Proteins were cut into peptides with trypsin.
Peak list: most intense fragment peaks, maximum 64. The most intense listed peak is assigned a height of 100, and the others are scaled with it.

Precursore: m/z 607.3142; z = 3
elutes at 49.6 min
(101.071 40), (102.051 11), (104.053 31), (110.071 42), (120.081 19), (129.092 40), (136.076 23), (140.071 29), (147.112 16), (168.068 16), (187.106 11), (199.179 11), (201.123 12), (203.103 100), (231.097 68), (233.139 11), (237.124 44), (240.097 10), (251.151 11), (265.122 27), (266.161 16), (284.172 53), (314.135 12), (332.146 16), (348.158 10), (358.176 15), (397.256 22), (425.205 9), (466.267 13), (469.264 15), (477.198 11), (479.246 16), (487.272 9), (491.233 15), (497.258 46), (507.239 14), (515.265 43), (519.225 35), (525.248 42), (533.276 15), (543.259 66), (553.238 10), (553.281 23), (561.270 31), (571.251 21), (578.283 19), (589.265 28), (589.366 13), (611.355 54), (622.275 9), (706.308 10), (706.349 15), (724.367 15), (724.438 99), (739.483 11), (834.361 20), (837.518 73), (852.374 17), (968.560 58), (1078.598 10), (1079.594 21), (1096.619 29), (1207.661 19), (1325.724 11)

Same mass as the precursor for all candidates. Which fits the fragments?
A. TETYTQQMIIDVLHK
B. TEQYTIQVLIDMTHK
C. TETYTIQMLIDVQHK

A - TETYTQQMIIDVLHK. The b and y ion matches total 12 for A, 3 for B and 5 for C.

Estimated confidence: 0.99
Identified fragments: 101.071 -> Q immonium, 104.053 -> M immonium, 110.071 -> H immonium, 136.076 -> Y immonium, 147.112 -> y1, 203.103 -> a2, 231.097 -> b2, 251.151 -> LH internal, 266.161 -> y2-H2O, 284.172 -> y2, 314.135 -> b3-H2O, 332.146 -> b3, 397.256 -> y3, 477.198 -> b4-H2O, 611.355 -> y5, 706.308 -> b6-H2O, 724.438 -> y6, 834.361 -> b7-H2O, 837.518 -> y7, 852.374 -> b7, 968.560 -> y8, 1079.594 -> y9-NH3, 1096.619 -> y9, 1207.661 -> y10-NH3, 1325.724 -> y11